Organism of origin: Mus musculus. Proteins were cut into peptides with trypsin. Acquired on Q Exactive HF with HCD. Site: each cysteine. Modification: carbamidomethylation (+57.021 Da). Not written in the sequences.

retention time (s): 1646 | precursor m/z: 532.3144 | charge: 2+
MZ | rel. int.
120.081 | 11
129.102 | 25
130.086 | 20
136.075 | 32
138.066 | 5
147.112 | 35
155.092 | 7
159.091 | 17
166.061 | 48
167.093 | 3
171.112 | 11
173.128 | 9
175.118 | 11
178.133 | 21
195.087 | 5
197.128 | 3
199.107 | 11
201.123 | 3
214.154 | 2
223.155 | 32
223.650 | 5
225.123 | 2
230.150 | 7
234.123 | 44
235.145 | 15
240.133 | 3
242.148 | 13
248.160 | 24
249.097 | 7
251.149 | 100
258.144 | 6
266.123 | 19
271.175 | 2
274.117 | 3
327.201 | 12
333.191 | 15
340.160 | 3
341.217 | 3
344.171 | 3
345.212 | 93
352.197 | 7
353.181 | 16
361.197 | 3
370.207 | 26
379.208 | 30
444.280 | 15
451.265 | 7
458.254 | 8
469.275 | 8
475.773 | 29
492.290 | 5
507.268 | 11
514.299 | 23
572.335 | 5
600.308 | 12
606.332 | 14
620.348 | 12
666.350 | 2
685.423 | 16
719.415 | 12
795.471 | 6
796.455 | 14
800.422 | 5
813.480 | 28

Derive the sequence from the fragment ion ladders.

The precursor ion (m/z 532.3144, charge 2+) has a neutral mass of 1062.614 Da.

y-ion ladder, read starting at the C-terminus, from H2O plus a proton (19.018):
y1 147.112: +128.094 = K
y2 248.160: +101.048 = T
y3 345.212: +97.052 = P
y4 444.280: +99.068 = V
y5 572.335: +128.055 = Q
y6 685.423: +113.088 = L/I
y7 813.480: +128.057 = Q
What remains between the final y ion and the whole peptide (MH+)? 250.14 = a gap, perhaps H + L/I

b ladder as read from the N-terminus, with a proton (1.007) as the base:
b2 251.149: +250.142 = a gap, perhaps H + L/I
b3 379.208: +128.059 = Q
b4 492.290: +113.082 = L/I
b5 620.348: +128.058 = Q
b6 719.415: +99.067 = V
Mass difference, last b ion to MH+ minus H2O: 326.20 = a gap that this step does not resolve

These singly charged ions give only part of the sequence: <250.142>QLQVPTK. Read L as L or I.

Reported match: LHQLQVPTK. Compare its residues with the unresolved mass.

Gap 250.142 -> LH (250.143)
Calculated mass 1062.619 Da; observed 1062.614 Da.

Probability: 99%
Fragment annotation:
129.102 → y_1-H2O
130.086 → y_1-NH3
147.112 → y_1
171.112 → PT-CO internal
197.128 → VP internal
199.107 → PT internal
214.154 → QL-CO internal
223.155 → a_2
230.150 → y_2-H2O
242.148 → QL internal
248.160 → y_2
251.149 → b_2
266.123 → HQ internal
327.201 → y_3-H2O
341.217 → LQV internal
345.212 → y_3
361.197 → b_3-H2O
370.207 → QLQ internal
379.208 → b_3
444.280 → y_4
469.275 → QLQV internal
475.773 → y_8++
492.290 → b_4
507.268 → HQLQ internal
572.335 → y_5
620.348 → b_5
685.423 → y_6
719.415 → b_6
795.471 → y_7-H2O
796.455 → y_7-NH3
813.480 → y_7